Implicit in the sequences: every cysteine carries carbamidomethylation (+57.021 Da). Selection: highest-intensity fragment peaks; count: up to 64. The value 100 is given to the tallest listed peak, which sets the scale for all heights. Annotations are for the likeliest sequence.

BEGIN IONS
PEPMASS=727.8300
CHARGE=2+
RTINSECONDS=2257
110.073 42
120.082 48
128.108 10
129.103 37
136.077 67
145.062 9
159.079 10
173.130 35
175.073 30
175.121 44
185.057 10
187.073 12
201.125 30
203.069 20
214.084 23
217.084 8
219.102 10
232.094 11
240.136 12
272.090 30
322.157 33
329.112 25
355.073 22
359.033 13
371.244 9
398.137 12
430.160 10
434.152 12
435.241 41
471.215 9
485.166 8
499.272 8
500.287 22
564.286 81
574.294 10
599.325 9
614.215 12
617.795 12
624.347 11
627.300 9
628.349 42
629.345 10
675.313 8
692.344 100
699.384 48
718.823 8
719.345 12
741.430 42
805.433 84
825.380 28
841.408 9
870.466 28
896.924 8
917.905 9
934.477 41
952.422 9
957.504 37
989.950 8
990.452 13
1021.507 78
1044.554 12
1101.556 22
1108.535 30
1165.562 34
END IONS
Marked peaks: 175.121 y(1) +R, 322.157 y(2) +M(ox), 435.241 y(3) +I, 564.286 y(4) +E, 692.344 y(5) +Q, 805.433 y(6) +L, 934.477 y(7) +E, 1021.507 y(8) +S, 1108.535 y(9) +S, 1165.562 y(10) +G, 203.069 b(2) +DS, 434.152 b(5) +SGS, 371.244 y(3)-CH4SO, 500.287 y(4)-CH4SO, 628.349 y(5)-CH4SO, 675.313 y(5)-NH3, 741.430 y(6)-CH4SO, 957.504 y(8)-CH4SO, 617.795 y(11)-H2O 2+, 185.057 b(2)-H2O, 272.090 b(3)-H2O, 329.112 b(4)-H2O, 175.073 a(2), 718.823 p-H2O 2+, 145.062 int(SG), 214.084 int(SSG-H2O), 217.084 int(SE), 232.094 int(SSG)
Best hit: DSSGSSELQEIM(ox)R (almost certain, 99%)
Chemical formula: C56H95N17O26S; Precursor mass error: +6.8 ppm; Protein: Epidermal growth factor receptor kinase substrate 8 (EPS8, Q12929); Protein's organism: Homo sapiens; Observed mass: 1453.645 Da

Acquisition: The sample originates from Homo sapiens. Fragmented by HCD.